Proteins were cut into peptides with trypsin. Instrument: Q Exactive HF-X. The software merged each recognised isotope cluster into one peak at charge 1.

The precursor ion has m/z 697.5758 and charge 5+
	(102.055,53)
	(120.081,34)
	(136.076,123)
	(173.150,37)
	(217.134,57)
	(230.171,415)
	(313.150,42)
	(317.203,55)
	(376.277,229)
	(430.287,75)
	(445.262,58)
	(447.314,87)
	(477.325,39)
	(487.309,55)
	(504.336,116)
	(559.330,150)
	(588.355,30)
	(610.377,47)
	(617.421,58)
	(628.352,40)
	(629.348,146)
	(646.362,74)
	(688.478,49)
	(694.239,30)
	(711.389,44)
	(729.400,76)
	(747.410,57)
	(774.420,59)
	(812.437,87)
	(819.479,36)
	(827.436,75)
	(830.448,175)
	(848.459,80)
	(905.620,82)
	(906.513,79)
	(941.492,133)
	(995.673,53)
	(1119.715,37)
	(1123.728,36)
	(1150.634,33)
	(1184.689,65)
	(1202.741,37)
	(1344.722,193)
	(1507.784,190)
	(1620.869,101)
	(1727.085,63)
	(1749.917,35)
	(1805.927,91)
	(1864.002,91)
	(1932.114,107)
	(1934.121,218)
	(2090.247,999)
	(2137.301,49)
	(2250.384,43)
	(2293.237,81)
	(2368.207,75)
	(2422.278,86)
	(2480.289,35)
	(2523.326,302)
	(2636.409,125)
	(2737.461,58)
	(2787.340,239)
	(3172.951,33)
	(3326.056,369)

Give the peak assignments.
mz,ion
376.28,y1 +K[TMT6plex]
447.31,y2 +A
610.38,y3 +Y
827.44,y5 +GC[Carbamidomethyl]
1184.69,y6 +K[TMT6plex]
1344.72,y7 +C[Carbamidomethyl]
1507.78,y8 +Y
1620.87,y9 +I
1749.92,y10 +E
2293.24,y13 +K[TMT6plex]EG
2422.28,y14 +E
2523.33,y15 +T
2636.41,y16 +L
2737.46,y17 +T
317.20,b1 +[TMT6plex]-S
430.29,b2 +L
559.33,b3 +E
646.36,b4 +S
747.41,b5 +T
848.46,b6 +T
1864.00,b13
628.35,b4-H2O
729.40,b5-H2O
830.45,b6-H2O
588.36,TEK[TMT6plex] internal
102.06,imm(E)
136.08,imm(Y)
230.17,cleaved tag

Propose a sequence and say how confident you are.
[TMT6plex]-SLESTTLTEK[TMT6plex]EGEIYC[Carbamidomethyl]K[TMT6plex]GC[Carbamidomethyl]YAK[TMT6plex], very strong

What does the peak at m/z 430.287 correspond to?
That's b2 at m/z 430.287, in other words the first 2 residues (SL), charge 1+.